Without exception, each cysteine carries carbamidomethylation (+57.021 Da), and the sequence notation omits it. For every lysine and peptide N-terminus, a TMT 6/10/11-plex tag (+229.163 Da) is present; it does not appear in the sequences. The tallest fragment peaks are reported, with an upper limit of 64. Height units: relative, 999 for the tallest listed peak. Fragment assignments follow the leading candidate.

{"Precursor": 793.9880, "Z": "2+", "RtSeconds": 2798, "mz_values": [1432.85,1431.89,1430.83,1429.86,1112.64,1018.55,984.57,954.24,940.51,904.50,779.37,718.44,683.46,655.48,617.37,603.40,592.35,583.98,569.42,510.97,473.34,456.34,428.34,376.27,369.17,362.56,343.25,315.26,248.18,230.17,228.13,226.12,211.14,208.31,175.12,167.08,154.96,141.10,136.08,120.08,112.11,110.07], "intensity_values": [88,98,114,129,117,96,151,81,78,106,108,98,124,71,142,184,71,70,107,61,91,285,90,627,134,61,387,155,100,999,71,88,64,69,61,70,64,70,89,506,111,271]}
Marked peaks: {"y1 +K": 376.27, "y3 +QV": 603.40, "y4 +D": 718.44, "y5 +W": 904.50, "y6 +N": 1018.55, "b1 +I": 343.25, "b2 +I": 456.34, "b3 +L": 569.42, "b4 +N": 683.46, "b6 +WD": 984.57, "b7 +Q": 1112.64, "a1": 315.26, "a2": 428.34, "intact tag": 230.17}
Putative peptide: IILNWDQVK
ID confidence: 99%
Calculated monoisotopic mass: 1585.9598 Da
Precursor error: +1.1 ppm
Order not fixed by the main ion series: none

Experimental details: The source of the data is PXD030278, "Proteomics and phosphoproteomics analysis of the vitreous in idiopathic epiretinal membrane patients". Sample origin: Homo sapiens. The sample: material: vitreous humor. Digestion: trypsin. Run on Orbitrap Exploris 480, fragmented with HCD.